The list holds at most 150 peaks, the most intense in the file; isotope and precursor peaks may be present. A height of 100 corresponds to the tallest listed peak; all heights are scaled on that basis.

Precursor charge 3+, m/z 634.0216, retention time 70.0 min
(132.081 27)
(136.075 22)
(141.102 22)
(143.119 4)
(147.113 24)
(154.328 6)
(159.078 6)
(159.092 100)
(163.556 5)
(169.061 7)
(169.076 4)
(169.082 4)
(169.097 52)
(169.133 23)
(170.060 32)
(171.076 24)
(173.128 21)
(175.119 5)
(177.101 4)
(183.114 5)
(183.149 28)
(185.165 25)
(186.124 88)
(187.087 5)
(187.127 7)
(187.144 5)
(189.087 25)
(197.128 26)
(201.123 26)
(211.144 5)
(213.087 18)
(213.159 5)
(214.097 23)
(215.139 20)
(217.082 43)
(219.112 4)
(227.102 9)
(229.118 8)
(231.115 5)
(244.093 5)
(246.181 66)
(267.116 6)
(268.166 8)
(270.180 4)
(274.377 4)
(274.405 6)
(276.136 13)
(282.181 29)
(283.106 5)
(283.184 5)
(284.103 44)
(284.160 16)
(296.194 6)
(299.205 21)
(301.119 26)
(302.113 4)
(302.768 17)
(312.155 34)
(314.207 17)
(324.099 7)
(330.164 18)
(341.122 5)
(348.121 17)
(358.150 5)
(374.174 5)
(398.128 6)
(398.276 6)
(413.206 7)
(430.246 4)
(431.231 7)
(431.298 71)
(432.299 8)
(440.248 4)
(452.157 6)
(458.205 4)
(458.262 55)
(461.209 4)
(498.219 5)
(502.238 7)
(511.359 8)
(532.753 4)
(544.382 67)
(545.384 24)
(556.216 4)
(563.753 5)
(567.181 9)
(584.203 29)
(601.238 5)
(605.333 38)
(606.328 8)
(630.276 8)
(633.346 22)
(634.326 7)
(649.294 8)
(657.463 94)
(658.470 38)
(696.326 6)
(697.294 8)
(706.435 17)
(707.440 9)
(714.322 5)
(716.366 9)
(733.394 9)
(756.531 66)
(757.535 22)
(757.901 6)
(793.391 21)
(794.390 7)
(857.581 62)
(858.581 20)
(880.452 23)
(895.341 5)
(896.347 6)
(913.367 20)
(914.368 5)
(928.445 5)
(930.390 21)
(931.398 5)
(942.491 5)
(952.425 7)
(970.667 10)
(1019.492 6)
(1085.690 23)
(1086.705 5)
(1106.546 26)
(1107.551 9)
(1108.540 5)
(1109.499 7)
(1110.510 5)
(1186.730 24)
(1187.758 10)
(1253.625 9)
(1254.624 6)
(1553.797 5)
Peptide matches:
1. WNGQDLTDLTVLIK[+57.0215]VK (highly likely, 90%)
Modified residues: carbamidomethylation on K14; Theoretical neutral mass: 1899.0466 Da; Precursor error: -1.9 ppm; Share of listed intensity explained: 43%; Bonds covered: 12 of 15; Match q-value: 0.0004; From protein: Aconitate hydratase, mitochondrial (mAcon1, Q9VIE8); Residues: 582-597; Species: Drosophila melanogaster; Neutral mass: 1899.043 Da
Explained peaks: 159.09 imm(W); 657.46 y5; 431.30 y3; 544.38 y4; 246.18 y2; 756.53 y6; 857.58 y7; 284.10 b2-17; 658.47 y5 iso1; 312.16 DLT-18 internal; 584.20 b5-17; 545.38 y4 iso1; 147.11 y1; 1186.73 y10; 1085.69 y9; 757.54 y6 iso1; 930.39 b8; 858.58 y7 iso1; 913.37 b8-17; 330.16 DLT internal; 314.21 LTV internal; 970.67 y8; 697.29 b6-17; 432.30 y3 iso1; 511.36 VLIK[+57.0215] internal; 398.28 IK[+57.0215]V internal; 296.19 LTV-18 internal; 601.24 b5; 914.37 b8-17 iso1; 341.12 b3-17; 931.40 b8 iso1; 358.15 b3; 714.32 b6

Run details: The sample is from Drosophila melanogaster. Cleaved with trypsin. Fragmentation: HCD; instrument: Q Exactive HF.